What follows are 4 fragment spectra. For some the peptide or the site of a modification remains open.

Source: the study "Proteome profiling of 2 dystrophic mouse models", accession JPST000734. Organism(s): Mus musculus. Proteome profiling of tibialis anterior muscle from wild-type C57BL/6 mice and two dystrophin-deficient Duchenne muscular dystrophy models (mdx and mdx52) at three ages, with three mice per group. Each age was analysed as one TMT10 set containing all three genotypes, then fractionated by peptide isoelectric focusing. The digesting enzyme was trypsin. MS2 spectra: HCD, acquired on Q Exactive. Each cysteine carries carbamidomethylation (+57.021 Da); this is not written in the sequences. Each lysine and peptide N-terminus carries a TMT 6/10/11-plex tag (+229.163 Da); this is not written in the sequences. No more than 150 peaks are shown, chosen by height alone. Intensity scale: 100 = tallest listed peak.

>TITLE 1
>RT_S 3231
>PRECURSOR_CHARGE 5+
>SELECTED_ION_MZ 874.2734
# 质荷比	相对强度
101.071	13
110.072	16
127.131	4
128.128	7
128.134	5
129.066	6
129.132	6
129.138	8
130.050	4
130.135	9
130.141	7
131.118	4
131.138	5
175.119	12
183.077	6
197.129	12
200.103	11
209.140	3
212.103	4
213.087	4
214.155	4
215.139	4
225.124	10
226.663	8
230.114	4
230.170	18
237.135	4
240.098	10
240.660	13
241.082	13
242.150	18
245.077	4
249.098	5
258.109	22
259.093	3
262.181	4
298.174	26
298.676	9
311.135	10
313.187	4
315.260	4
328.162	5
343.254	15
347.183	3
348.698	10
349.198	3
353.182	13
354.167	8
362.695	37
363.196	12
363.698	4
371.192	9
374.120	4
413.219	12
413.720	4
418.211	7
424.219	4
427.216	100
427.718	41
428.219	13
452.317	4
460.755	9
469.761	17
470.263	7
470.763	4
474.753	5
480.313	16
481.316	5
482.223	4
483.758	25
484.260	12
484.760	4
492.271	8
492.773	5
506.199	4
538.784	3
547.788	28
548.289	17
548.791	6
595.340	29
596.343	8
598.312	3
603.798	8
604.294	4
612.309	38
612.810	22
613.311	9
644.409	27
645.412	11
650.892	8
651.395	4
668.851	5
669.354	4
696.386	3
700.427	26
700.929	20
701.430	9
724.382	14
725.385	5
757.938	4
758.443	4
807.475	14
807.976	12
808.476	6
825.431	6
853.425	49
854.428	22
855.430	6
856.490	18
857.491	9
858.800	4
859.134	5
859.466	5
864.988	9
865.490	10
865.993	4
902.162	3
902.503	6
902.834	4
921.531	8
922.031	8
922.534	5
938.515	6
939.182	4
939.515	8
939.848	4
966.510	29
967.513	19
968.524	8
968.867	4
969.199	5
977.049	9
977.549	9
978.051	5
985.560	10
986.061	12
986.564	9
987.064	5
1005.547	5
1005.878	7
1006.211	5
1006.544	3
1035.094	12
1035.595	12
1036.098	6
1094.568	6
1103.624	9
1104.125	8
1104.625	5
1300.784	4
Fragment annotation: b5(2+) = 427.216, b5 = 853.425, b5(2+) M+1 = 427.718, b8(2+) = 612.309, b4(2+) = 362.695, b3 = 595.340, b6 = 966.510, b7(2+) = 547.788, y6 = 644.409, y11(2+) = 700.427, b3(2+) = 298.174, b6(2+) = 483.758, b8(2+) M+1 = 612.810, b5 M+1 = 854.428, QE internal = 258.109, y11(2+) M+1 = 700.929, b6 M+1 = 967.513, IQ internal = 242.150, tag ion = 230.170, y8 = 856.490, b7(2+) M+1 = 548.289, imm H = 110.072, b2 = 480.313, b1 = 343.254, b4 = 724.382, y13(2+) = 807.475, EE-H2O internal = 241.082, b5(2+) M+2 = 428.219, EIQ-H2O internal = 353.182, imm Q = 101.071, b2(2+) = 240.660, y17(2+) M+1 = 1035.595, y17(2+) = 1035.094, y1 = 175.119, b4(2+) M+1 = 363.196, y16(2+) M+1 = 986.061, LT-H2O internal = 197.129, b6(2+) M+1 = 484.260, y13(2+) M+1 = 807.976, QA internal = 200.103, y6 M+1 = 645.412, QE-H2O internal = 240.098, y14(2+) M+1 = 865.490, y16(2+) = 985.560, y16-NH3(2+) M+1 = 977.549, y16-NH3(2+) = 977.049, y14(2+) = 864.988, EIQ internal = 371.192, b3(2+) M+1 = 298.676, y18(2+) = 1103.624, y11(2+) M+2 = 701.430, y8 M+1 = 857.491, y16(2+) M+2 = 986.564, b8(2+) M+2 = 613.311, reporter ion = 130.135, y10(2+) = 650.892, b8-NH3(2+) = 603.798, y15(2+) = 921.531, reporter ion = 129.138, y15(2+) M+1 = 922.031, y18(2+) M+1 = 1104.125, b6 M+2 = 968.524, b3 M+1 = 596.343, b5-H2O(2+) = 418.211, reporter ion = 128.128, reporter ion = 130.141, reporter ion = 129.132, a6 = 938.515, y13(2+) M+2 = 808.476, a5 = 825.431, b7(2+) M+2 = 548.791, b7 = 1094.568, b5 M+2 = 855.430, y17(2+) M+2 = 1036.098, y22(3+) M+1 = 902.503, y18(2+) M+2 = 1104.625, y16-NH3(2+) M+2 = 978.051, b2 M+1 = 481.316, b4 M+1 = 725.385, QAQ internal = 328.162, y16(2+) M+3 = 987.064, y15(2+) M+2 = 922.534, b9(2+) = 668.851, reporter ion = 131.138, b6-H2O(2+) = 474.753, reporter ion = 128.134, LQA internal = 313.187, b8-NH3(2+) M+1 = 604.294, reporter ion = 127.131, a1 = 315.260, y12(2+) = 757.938, HV internal = 237.135, y14(2+) M+2 = 865.993, DEE internal = 374.120, b9(2+) M+1 = 669.354, QE-CO internal = 230.114, b4(2+) M+2 = 363.698, y12(2+) M+1 = 758.443, a2 = 452.317, b6(2+) M+2 = 484.760, PD internal = 213.087, y10 = 1300.784, y22(3+) M+2 = 902.834, y10(2+) M+1 = 651.395, LT internal = 215.139, DE internal = 245.077, IQ-CO internal = 214.155, HV-CO internal = 209.140, b7-H2O(2+) = 538.784, EE internal = 259.093, y22(3+) = 902.162, a4 = 696.386
Proposed peptides:
- LHDEEIQELQAQIQEQHVQIDVDVSKPDLTAALR - 99%

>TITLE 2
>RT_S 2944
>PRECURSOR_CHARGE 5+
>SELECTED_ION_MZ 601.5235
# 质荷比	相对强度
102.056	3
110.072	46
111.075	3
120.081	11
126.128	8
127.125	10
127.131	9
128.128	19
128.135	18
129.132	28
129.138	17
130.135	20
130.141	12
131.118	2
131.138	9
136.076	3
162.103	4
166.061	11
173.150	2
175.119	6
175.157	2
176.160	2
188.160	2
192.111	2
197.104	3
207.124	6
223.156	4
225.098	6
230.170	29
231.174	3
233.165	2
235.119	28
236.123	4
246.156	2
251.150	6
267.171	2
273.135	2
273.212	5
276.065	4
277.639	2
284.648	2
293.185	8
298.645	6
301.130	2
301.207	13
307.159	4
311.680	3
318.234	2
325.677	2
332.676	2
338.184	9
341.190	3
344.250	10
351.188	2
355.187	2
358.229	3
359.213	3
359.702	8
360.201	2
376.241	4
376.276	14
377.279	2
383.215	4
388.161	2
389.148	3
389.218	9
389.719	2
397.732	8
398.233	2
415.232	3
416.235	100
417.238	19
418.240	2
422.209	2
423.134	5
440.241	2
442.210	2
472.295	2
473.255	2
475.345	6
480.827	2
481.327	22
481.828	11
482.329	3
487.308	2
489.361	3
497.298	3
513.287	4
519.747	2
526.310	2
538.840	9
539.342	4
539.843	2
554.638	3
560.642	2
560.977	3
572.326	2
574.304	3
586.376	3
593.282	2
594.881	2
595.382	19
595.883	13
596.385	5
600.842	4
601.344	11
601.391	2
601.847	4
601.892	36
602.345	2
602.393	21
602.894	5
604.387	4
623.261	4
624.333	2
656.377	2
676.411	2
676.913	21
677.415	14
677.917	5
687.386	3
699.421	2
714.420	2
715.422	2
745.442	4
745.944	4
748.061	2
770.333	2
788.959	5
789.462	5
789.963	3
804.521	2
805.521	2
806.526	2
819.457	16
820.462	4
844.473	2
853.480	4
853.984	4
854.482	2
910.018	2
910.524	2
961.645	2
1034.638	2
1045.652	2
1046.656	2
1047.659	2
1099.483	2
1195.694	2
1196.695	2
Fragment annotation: b2 = 416.235, imm H = 110.072, tag ion = 230.170, PH internal = 235.119, reporter ion = 129.132, y4(2+) = 481.327, y7(2+) = 676.913, reporter ion = 130.135, y6(2+) = 595.382, reporter ion = 128.128, b2 M+1 = 417.238, reporter ion = 128.135, reporter ion = 129.138, y7(2+) M+1 = 677.415, y1 = 376.276, y6(2+) M+1 = 595.883, b1 = 301.207, reporter ion = 130.141, y4(2+) M+1 = 481.828, imm F = 120.081, reporter ion = 127.125, reporter ion = 127.131, y5(2+) = 538.840, reporter ion = 131.138, reporter ion = 126.128, SH internal = 225.098, y2 = 475.345, PH-CO internal = 207.124, HL internal = 251.150, CDF internal = 423.134, a1 = 273.212, y9(2+) = 788.959, y6(2+) M+2 = 596.385, y9(2+) M+1 = 789.462, y7(2+) M+2 = 677.917, CD internal = 276.065, y8(2+) = 745.442, b3 = 513.287, HL-CO internal = 223.156, y10(2+) M+1 = 853.984, PHLCD internal = 623.261, y5(2+) M+1 = 539.342, PH internal M+1 = 236.123, y10(2+) = 853.480, y3 = 604.387, y8(2+) M+1 = 745.944, y8(3+) = 497.298, SH-CO internal = 197.104, imm E = 102.056, LCD internal = 389.148, y4(2+) M+2 = 482.329, imm H M+1 = 111.075, imm Y = 136.076, y9(2+) M+2 = 789.963, tag ion M+1 = 231.174, y3-H2O = 586.376, b7(2+) = 519.747, y10(2+) M+2 = 854.482, b2 M+2 = 418.240, b4(2+) = 325.677, SHY internal = 388.161, y4 = 961.645, y1 M+1 = 377.279, y11(2+) = 910.018, PHLCDF internal = 770.333, y11(2+) M+1 = 910.524, y5(2+) M+2 = 539.843, HY internal = 301.130, LDKE internal = 715.422, KE internal = 487.308, y10-H2O(2+) = 844.473, y9(3+) = 526.310, HY-CO internal = 273.135, b8(2+) = 593.282
Proposed peptides:
- ADPHLCDFLESHYLDKEVK - 99%

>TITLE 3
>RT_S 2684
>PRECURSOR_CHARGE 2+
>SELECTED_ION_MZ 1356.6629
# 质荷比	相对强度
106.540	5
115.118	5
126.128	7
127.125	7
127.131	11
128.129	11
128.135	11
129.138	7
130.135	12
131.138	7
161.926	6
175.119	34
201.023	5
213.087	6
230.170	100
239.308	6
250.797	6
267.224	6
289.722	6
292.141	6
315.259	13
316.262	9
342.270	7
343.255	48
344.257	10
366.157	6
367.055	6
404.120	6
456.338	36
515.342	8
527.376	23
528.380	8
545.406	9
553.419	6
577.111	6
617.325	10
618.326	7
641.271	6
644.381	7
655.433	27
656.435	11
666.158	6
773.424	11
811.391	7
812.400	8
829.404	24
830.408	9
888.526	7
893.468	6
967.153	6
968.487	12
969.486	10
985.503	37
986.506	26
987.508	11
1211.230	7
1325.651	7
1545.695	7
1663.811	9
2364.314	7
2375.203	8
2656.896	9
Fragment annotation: tag ion = 230.170, b1 = 343.255, y8 = 985.503, b2 = 456.338, y1 = 175.119, b4 = 655.433, y8 M+1 = 986.506, b3 = 527.376, a1 = 315.259, y8-NH3 = 968.487, reporter ion = 130.135, y8 M+2 = 987.508, reporter ion = 127.131, y6 = 773.424, reporter ion = 128.129, reporter ion = 128.135, b4 M+1 = 656.435, y8-NH3 M+1 = 969.486, b1 M+1 = 344.257, b13-CH4SO = 1663.811, b3 M+1 = 528.380, y4 = 515.342, reporter ion = 131.138, reporter ion = 127.125, reporter ion = 129.138, y5 = 644.381, reporter ion = 126.128, DP internal = 213.087
Proposed peptides:
- ILAQMTGTEYM[Oxidation]QDPDEEALRR - 45%
- ILAQM[Oxidation]TGTEYMQDPDEEALRR - 40%

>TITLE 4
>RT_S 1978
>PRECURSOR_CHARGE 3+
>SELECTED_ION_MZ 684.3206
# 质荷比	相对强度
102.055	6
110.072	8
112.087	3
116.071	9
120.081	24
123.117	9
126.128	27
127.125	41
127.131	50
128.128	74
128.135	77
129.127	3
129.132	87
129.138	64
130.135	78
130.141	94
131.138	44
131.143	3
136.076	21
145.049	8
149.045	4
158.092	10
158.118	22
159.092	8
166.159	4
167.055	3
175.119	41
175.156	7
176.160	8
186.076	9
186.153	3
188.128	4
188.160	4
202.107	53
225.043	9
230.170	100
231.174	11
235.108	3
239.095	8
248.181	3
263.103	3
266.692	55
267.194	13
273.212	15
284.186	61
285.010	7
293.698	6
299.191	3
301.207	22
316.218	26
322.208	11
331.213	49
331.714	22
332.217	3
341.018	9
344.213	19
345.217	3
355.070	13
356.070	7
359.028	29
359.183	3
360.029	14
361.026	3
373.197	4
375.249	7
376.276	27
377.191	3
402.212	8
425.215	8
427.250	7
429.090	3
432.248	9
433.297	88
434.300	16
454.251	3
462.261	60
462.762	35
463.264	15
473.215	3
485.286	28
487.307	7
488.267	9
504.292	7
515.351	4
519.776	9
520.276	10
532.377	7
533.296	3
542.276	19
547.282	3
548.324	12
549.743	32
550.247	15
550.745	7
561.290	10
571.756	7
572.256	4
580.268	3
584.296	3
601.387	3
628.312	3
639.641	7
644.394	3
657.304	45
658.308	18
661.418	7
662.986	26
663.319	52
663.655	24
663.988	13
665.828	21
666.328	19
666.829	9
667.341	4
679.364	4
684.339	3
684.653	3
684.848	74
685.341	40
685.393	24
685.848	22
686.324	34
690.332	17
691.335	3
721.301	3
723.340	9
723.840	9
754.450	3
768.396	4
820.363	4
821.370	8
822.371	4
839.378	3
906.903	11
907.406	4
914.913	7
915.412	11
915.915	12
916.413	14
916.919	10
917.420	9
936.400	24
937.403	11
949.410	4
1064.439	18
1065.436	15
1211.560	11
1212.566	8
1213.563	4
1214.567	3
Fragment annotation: tag ion = 230.170, reporter ion = 130.141, reporter ion = 129.132, reporter ion = 130.135, reporter ion = 128.135, reporter ion = 128.128, reporter ion = 129.138, y5(2+) = 462.261, y2(2+) = 266.692, precursor-CH4SO(3+) M+1 = 663.319, reporter ion = 127.131, y3(2+) = 331.213, b4-CH4SO = 657.304, reporter ion = 131.138, y1 = 175.119, reporter ion = 127.125, y5(2+) M+1 = 462.762, reporter ion = 126.128, a1 = 316.218, precursor-CH4SO(3+) = 662.986, precursor-CH4SO(3+) M+2 = 663.655, imm F = 120.081, y3(2+) M+1 = 331.714, imm Y = 136.076, y8(2+) = 665.828, b3-CH4SO = 542.276, b1 = 344.213, y8(2+) M+1 = 666.328, b4-CH4SO M+1 = 658.308, b7-CH4SO = 1064.439, b7-CH4SO M+1 = 1065.436, y5(2+) M+2 = 463.264, y2(2+) M+1 = 267.194, precursor-CH4SO(3+) M+3 = 663.988, y3-H2O(2+) = 322.208, tag ion M+1 = 231.174, y1-NH3 = 158.092, y6(2+) M+1 = 520.276, y6(2+) = 519.776, y9(2+) = 723.340, y9(2+) M+1 = 723.840, y8(2+) M+2 = 666.829, b2-CH4SO = 427.250, y3 = 661.418, y2 = 532.377, imm E = 102.055, b6-CH4SO = 949.410, b5-CH4SO = 820.363, y2-NH3 = 515.351, reporter ion = 129.127, imm R-NH3 = 112.087, y3(2+) M+2 = 332.217, reporter ion = 131.143, y3-NH3 = 644.394, b4 = 721.301, y7(2+) = 584.296, b1 M+1 = 345.217
Proposed peptides:
- NM[Oxidation]DDYEDFDEKR - 99%